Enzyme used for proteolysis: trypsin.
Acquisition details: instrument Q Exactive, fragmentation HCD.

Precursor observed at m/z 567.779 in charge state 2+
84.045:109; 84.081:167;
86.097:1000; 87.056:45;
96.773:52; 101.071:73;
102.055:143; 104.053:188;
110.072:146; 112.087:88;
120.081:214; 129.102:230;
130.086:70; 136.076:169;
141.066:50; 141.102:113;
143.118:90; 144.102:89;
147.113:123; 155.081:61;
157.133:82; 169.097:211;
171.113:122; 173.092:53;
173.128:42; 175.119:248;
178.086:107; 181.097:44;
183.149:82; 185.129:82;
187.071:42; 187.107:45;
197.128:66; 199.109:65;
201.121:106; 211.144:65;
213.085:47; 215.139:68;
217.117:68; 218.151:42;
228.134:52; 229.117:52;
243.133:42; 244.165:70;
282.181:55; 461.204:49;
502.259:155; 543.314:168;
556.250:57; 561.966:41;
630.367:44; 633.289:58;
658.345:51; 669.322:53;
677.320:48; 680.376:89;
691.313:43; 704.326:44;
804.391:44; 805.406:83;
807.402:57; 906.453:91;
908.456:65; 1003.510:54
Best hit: MPTFDPDIAK (firm, 99%)
Monoisotopic mass: 1133.5427 Da; Backbone bonds with an ion: 7 of 9; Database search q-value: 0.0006; Measured neutral mass: 1133.543 Da; Specificity: one end was not made by the enzyme; Residues whose order the peaks leave open: P6-I8
Labelled peaks: y1 147.113 | y2 218.151 | y5 543.314 | y6 658.345 | y7 805.406 | y8 906.453 | y9 1003.510 | y9 2+ 502.259 | y1-H2O 129.102 | y1-NH3 130.086 | y2-NH3 201.121 | internal PTFD 461.204 | imm. K-NH3 84.081 | imm. L/I 86.097 | imm. M 104.053 | imm. F 120.081